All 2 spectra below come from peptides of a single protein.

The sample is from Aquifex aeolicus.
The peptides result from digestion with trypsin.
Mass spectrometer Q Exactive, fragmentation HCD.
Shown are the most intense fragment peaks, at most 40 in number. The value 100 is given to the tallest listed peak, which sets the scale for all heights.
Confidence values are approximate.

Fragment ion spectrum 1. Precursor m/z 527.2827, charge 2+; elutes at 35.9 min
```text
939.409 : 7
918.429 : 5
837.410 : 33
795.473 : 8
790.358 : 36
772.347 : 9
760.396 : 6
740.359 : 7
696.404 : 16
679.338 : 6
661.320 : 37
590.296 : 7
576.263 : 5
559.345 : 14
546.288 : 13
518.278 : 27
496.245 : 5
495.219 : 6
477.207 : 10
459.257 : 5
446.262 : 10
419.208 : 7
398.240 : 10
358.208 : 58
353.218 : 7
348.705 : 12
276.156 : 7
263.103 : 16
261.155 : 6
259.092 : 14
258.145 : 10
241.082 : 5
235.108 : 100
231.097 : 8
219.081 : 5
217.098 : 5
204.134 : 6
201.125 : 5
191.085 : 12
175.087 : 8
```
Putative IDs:
  EEVHLAVEK, very strong, 99%
Labelled peaks:
- 276.156: y2 +EK
- 446.262: y4 +AV
- 559.345: y5 +L
- 696.404: y6 +H
- 348.705: y6²⁺
- 795.473: y7 +V
- 398.240: y7²⁺
- 259.092: b2 +EE
- 495.219: b4 +VH
- 679.338: b6 +LA
- 258.145: y2-H2O
- 241.082: b2-H2O
- 477.207: b4-H2O
- 590.296: b5-H2O
- 760.396: b7-H2O
- 231.097: a2
- 518.278: precursor-H2O²⁺
Likely co-fragmented peptide: DFEDSTPGGK (2+, m/z 526.73): y2 204.134, y3 261.155, b2 263.103, y4 358.208, y5 459.257, y6 546.288, y7 661.320, y8 790.358

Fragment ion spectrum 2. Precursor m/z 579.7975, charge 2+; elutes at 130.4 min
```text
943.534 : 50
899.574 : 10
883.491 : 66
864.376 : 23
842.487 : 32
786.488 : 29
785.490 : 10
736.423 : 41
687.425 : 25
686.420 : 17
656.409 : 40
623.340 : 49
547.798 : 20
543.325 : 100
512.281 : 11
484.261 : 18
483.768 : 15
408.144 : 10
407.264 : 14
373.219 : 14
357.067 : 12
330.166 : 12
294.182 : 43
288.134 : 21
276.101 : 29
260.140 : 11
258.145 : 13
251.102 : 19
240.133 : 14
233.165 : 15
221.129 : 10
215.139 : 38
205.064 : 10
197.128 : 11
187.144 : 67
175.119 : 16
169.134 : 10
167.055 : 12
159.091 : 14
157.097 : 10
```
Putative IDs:
  AGM(ox)FLSELFK, very strong, 99%
Labelled peaks:
- 294.182: y2 +FK
- 407.264: y3 +L
- 623.340: y5 +SE
- 736.423: y6 +L
- 883.491: y7 +F
- 276.101: b3 +AGM(ox)
- 547.798: precursor-CH4SO²⁺
- 330.166: internal LSE
Likely co-fragmented peptide: TLTWLPSLAR (2+, m/z 579.34): y1 175.119, b2 215.139, y5 543.325, y6 656.409, y7 842.487, y8 943.534

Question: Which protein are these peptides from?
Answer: DUF505 domain-containing protein (aq_752, O66955).

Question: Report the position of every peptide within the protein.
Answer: AGMFLSELFK (507-516), EEVHLAVEK (524-532).

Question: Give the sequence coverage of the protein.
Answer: 3% (19 of 656 residues).